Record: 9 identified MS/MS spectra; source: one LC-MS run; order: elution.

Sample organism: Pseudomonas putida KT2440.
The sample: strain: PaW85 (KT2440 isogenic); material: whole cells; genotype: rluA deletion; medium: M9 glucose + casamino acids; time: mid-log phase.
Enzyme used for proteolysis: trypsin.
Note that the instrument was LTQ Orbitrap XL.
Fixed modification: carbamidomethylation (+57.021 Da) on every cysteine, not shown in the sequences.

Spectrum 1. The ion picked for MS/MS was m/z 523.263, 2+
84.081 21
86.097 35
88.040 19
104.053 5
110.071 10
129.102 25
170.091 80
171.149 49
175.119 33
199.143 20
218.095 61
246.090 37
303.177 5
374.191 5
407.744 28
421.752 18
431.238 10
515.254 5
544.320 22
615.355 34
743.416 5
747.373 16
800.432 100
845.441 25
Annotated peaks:
* 800.432 = y8+
* 218.095 = a2+
* 246.090 = b2+
* 86.097 = imm(L/I)
* 615.355 = y6+
* 175.119 = y1+
* 544.320 = y5+
* 431.238 = y4+
* 104.053 = imm(M)
* 743.416 = y7+
* 303.177 = y3+
Plausible peptides: {"NMGQALQAGR": "firm, 99%"}
Modifications: none

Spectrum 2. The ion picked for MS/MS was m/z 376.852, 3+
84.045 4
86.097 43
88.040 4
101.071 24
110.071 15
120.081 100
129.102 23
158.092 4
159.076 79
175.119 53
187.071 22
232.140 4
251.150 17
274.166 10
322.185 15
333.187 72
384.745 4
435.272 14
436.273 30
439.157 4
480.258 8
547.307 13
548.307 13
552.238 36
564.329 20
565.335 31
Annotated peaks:
* 120.081 = imm(F)
* 159.076 = internal TG
* 333.187 = y3+
* 175.119 = y1+
* 86.097 = imm(L/I)
* 552.238 = b5+
* 187.071 = internal AD
* 251.150 = b2+
* 110.071 = imm(H)
* 322.185 = b3+
* 480.258 = y4+
* 88.040 = imm(D)
* 158.092 = y1-NH3+
* 439.157 = internal HADD
* 232.140 = y2+
Plausible peptides: {"IHADDPFTGR": "firm, 99%"}
Modifications: none

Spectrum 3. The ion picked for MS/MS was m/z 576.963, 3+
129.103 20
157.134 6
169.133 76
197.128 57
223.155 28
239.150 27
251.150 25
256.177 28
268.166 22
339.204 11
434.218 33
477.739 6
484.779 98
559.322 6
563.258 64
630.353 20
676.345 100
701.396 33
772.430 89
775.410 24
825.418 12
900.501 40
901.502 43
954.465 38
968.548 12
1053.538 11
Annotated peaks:
* 676.345 = y5+
* 563.258 = y4+
* 954.465 = b9+
* 434.218 = y3+
* 256.177 = b2+
* 239.150 = b2-NH3+
* 775.410 = y6+
* 825.418 = b8+
* 1053.538 = b10+
* 477.739 = b9++
Plausible peptides: {"VRPGTAQDEVLEVCR": "good, 90%"}
Modifications: only the fixed ones

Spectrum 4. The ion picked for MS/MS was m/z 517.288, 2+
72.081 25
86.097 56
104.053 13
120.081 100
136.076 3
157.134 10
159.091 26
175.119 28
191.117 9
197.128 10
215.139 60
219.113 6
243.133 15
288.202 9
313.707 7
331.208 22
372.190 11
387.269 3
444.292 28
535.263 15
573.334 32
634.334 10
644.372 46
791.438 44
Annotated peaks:
* 120.081 = imm(F)
* 215.139 = a2+
* 86.097 = imm(L/I)
* 644.372 = y6+
* 791.438 = y7+
* 573.334 = y5+
* 444.292 = y4+
* 175.119 = y1+
* 72.081 = imm(V)
* 331.208 = y3+
* 243.133 = b2+
* 372.190 = b3-H2O+
* 191.117 = internal FA-CO
* 219.113 = internal FA
Plausible peptides: {"ELFAELGVR": "firm, 99%"}
Modifications: none

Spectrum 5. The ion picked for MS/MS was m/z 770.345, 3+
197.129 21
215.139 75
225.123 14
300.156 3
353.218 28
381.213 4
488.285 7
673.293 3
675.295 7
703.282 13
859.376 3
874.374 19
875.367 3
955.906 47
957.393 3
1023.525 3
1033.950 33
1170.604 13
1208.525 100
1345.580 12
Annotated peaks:
* 1208.525 = y10+
* 215.139 = a2+
* 955.906 = y15++
* 1033.950 = y17++
* 874.374 = y14++
* 225.123 = b2-H2O+
* 1345.580 = y11+
* 488.285 = y4+
* 381.213 = b4-H2O+
* 300.156 = b3+
* 673.293 = y11++
Plausible peptides: {"EIGVYCELHPFDMDDEAIR": "good, 90%"}
Modifications: only the fixed ones

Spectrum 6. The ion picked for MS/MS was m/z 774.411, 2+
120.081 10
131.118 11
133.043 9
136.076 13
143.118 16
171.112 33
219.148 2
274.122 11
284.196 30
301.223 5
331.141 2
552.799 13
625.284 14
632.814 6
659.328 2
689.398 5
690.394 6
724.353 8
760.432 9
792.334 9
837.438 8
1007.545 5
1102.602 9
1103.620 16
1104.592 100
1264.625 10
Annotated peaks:
* 1104.592 = y10+
* 171.112 = b2+
* 284.196 = b3+
* 143.118 = a2+
* 625.284 = y5+
* 552.799 = y10++
* 274.122 = internal LC
* 120.081 = imm(F)
* 1264.625 = y11+
* 133.043 = imm(C(cam))
* 837.438 = y7+
* 724.353 = y6+
* 632.814 = y11++
* 1007.545 = y9+
Plausible peptides: {"AVLCPGLLVSFEDK": "firm, 99%"}
Modifications: only the fixed ones

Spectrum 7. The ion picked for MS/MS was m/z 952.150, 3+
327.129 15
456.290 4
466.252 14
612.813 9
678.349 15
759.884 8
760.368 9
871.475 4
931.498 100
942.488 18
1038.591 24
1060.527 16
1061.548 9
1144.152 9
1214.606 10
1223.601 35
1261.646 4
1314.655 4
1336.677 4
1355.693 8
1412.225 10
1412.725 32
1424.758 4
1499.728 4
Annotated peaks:
* 931.498 = y9+
* 1223.601 = y11+
* 1060.527 = y10+
* 678.349 = b12++
* 466.252 = y9++
* 760.368 = b6+
* 1355.693 = b12+
* 759.884 = b13++
* 1336.677 = y12+
* 1499.728 = y13+
* 456.290 = y4+
Plausible peptides: {"MLREETPGQSILYLYEPGSYAPLAR": "good, 90%"}
Modifications: none

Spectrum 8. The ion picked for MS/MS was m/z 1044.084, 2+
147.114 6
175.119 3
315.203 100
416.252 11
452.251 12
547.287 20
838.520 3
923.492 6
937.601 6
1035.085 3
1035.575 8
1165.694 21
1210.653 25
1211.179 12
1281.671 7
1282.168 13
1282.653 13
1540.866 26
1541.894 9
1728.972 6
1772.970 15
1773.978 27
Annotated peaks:
* 315.203 = y3+
* 1773.978 = b16+ iso1
* 1540.866 = b14+
* 1165.694 = b11+
* 547.287 = y5+
* 1772.970 = b16+
* 416.252 = y4+
* 1035.575 = precursor-NH3++
* 937.601 = b9+
* 147.114 = y1+
* 1035.085 = precursor-H2O++
* 838.520 = b8+
Plausible peptides: {"LRDIGGLIVIDFIDMTPAK": "good, 90%"}
Modifications: none

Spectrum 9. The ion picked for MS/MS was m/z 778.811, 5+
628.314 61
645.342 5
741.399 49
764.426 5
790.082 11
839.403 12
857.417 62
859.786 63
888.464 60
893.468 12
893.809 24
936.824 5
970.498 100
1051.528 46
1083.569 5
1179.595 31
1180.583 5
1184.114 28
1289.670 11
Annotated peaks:
* 970.498 = b10+
* 859.786 = y23+++
* 857.417 = b9+
* 628.314 = y6+
* 888.464 = y8+
* 741.399 = y7+
* 1051.528 = y9+
* 1179.595 = y10+
* 1184.114 = y21++
* 893.809 = y24+++ iso1
* 893.468 = y24+++
* 839.403 = b9-H2O+
* 645.342 = y17+++
* 1083.569 = b11+
Plausible peptides: {"GLMAKPDGSIIETPITANFREGLSVLQYFISTHGAR": "good, 90%"}
Modifications: none